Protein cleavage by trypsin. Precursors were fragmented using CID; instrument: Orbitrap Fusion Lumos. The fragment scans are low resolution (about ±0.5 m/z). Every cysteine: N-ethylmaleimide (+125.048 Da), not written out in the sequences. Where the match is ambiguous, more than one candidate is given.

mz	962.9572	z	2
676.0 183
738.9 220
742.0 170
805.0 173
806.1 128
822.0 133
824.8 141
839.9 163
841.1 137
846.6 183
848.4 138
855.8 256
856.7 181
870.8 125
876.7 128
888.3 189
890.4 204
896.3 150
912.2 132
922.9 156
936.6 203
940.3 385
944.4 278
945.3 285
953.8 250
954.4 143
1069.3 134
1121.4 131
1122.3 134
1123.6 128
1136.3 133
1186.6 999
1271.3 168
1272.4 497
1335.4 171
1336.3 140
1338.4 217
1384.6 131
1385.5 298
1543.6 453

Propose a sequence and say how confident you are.
PGQVCEPSGGVLTCVTK
Match confidence: very high

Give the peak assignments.
- 676.0: y5
- 738.9: b6
- 822.0: y14^2
- 888.3: y7
- 945.3: y8
- 953.8: p-18^2
- 1136.3: b11
- 1186.6: y11
- 1543.6: y13

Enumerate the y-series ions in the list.
y5, y7, y8, y11, y13 and y14.

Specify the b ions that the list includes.
b6 and b11.

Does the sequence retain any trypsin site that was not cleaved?
Missed sites: 0.